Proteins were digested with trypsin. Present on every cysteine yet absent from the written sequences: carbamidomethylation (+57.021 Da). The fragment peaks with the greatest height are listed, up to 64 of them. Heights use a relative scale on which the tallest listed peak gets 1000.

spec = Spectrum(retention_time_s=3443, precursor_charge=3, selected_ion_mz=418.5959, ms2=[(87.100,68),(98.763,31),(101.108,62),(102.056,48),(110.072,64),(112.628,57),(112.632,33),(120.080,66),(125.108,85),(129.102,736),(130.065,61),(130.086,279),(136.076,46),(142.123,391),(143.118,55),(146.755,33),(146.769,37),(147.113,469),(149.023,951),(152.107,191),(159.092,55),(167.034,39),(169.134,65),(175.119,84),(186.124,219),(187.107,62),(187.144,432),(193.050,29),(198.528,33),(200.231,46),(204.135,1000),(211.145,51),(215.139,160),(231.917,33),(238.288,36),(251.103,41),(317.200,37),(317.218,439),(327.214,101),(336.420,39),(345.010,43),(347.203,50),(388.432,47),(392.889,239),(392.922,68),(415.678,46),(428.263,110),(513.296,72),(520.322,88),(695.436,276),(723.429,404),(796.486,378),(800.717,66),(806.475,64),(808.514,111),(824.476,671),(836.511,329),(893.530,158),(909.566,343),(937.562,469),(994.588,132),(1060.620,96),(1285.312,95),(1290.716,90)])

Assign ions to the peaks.
101.11 imm(K) | 129.10 y1-H2O | 130.09 y1-NH3 | 147.11 y1 | 159.09 imm(W) | 186.12 y2-H2O | 187.11 y2-NH3 | 187.14 a2 | 204.14 y2 | 215.14 b2 | 317.22 y3 | 327.21 internal GLR | 428.26 internal TGLR | 513.30 internal GLRW | 520.32 y9 2+ | 796.49 a7 | 824.48 b7 | 909.57 a8 | 937.56 b8

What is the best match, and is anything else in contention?
LTGLRWPILGK
Confidence: 98%

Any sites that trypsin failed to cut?
The sequence shows 1: after R5.